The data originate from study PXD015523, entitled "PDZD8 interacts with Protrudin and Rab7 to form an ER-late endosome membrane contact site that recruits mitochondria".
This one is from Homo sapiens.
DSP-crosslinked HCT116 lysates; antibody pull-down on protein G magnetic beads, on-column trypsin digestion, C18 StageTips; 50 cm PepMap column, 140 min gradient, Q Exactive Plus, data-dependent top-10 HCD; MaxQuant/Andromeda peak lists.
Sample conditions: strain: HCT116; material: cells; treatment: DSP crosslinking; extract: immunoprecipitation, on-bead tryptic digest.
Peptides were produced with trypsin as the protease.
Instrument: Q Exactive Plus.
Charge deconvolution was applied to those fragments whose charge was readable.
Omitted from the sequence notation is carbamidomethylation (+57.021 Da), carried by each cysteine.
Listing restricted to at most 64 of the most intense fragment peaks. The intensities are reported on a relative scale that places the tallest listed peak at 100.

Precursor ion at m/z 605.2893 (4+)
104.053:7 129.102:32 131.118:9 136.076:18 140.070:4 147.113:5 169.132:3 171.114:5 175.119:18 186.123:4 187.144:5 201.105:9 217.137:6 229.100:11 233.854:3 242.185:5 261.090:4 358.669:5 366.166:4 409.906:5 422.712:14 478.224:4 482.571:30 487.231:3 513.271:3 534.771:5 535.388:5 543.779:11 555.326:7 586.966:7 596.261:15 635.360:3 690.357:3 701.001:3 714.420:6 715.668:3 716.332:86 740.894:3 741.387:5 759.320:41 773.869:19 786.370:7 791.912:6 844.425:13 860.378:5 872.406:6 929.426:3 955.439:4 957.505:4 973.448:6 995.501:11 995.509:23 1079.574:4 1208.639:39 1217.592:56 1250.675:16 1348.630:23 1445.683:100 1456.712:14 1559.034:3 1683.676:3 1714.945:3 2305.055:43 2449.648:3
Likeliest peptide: ICANHYITPMMELKPNAGSDR
Probability correct: 0.99
Theoretical neutral mass: 2417.1290 Da
Explained intensity: 68%
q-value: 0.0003
Protein: Ran-specific GTPase-activating protein (RANBP1, P43487)
Residues: 98-118
Organism: Homo sapiens
Stretches of unproven order: A3-H5, P15-D20
Peak assignments:
| m/z | ion |
|---|---|
| 104.053 | Imm-M |
| 136.076 | Imm-Y |
| 175.119 | y1 |
| 201.105 | int(PM-CO) |
| 229.100 | int(PM) |
| 242.185 | int(LK) |
| 261.090 | int(ME) |
| 358.669 | y7++ |
| 422.712 | y8++ |
| 478.224 | b8-H2O++ |
| 482.571 | y13+++ |
| 487.231 | b8++ |
| 534.771 | y10-H2O++ |
| 543.779 | y10++ |
| 596.261 | b5 |
| 715.668 | y19+++ |
| 716.332 | y7 |
| 759.320 | b6 |
| 773.869 | y14++ |
| 844.425 | y8 |
| 872.406 | b7 |
| 955.439 | b8-H2O |
| 957.505 | y9 |
| 973.448 | b8 |
| 1217.592 | y11 |
| 1348.630 | y12 |
| 1445.683 | y13 |
| 2305.055 | y20 |